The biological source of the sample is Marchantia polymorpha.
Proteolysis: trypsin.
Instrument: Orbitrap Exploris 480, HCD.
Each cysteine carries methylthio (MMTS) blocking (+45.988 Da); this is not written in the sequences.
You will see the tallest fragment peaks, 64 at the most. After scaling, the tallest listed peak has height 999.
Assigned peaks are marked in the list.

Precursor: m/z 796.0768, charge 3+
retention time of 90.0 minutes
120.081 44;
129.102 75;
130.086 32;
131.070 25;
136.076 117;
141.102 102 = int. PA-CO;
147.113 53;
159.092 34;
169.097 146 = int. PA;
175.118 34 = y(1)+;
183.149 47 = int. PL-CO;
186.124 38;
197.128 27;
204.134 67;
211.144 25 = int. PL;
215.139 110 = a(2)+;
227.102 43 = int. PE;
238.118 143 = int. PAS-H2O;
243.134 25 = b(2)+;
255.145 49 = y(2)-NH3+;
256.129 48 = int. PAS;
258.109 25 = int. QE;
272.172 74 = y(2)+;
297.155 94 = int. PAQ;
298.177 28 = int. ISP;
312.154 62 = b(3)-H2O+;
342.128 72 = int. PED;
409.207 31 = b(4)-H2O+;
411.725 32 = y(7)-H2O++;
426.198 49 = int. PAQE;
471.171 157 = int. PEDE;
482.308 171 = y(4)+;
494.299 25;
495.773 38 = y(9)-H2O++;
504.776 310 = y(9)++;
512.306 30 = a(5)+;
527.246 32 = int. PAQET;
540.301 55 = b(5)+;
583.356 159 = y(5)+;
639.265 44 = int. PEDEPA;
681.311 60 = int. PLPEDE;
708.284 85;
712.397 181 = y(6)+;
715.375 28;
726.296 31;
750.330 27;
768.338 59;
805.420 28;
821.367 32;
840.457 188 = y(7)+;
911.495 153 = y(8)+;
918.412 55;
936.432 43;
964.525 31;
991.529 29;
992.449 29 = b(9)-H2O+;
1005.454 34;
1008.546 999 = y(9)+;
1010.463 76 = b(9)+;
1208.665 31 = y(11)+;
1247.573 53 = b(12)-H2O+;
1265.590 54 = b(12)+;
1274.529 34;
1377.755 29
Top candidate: EISPLPEDEPASIPAQETPLPR
Estimated confidence: confident, 99%
Lower-ranked matches: none close
Mods: none
Formula: C105H168N26O37
Matched intensity: 79%
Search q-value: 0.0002
Protein: Uncharacterized protein (AXG93_2381s1380, A0A176VQ56)
Location: 3584-3605
Protein's organism: Marchantia polymorpha
Precursor neutral mass: 2385.209 Da